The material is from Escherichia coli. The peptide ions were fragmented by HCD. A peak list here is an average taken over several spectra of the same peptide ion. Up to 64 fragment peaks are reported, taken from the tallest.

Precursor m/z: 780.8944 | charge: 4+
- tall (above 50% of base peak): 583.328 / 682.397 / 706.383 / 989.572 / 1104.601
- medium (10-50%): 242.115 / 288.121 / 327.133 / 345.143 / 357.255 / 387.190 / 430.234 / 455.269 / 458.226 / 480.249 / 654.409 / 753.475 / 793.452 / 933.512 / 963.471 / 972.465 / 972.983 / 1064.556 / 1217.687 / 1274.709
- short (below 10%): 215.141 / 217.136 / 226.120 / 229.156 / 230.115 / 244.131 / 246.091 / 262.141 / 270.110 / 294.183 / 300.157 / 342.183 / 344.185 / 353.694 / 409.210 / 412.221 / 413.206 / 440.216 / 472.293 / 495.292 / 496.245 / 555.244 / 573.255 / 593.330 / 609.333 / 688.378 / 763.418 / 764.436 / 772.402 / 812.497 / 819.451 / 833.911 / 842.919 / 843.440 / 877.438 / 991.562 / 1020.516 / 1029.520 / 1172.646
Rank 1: GTTPQEEIKHALSEYSATIMNIPLSDFK
Conf.: 90%
PTMs: none; Calculated mass: 3119.5485 Da; Bond coverage: 9 of 27; Stretches of unproven order: G1-Y15, S16-T18, N21-I22, F27-K28
Peaks accounted for:
- y6, 706.383
- b18-H2O++, 963.471
- y9, 1064.556
- b18++, 972.465
- b18++ M+1, 972.983
- b3-H2O, 242.115
- y8, 933.512
- int PLSD, 413.206
- y2, 294.183
- y3, 409.210
- y6-H2O, 688.378
- b19-NH3++, 1020.516
- b15++, 842.919
- int TTP, 300.157
- y5, 609.333
- b15-H2O++, 833.911
- b16-H2O++, 877.438
- y4, 496.245
- y6++, 353.694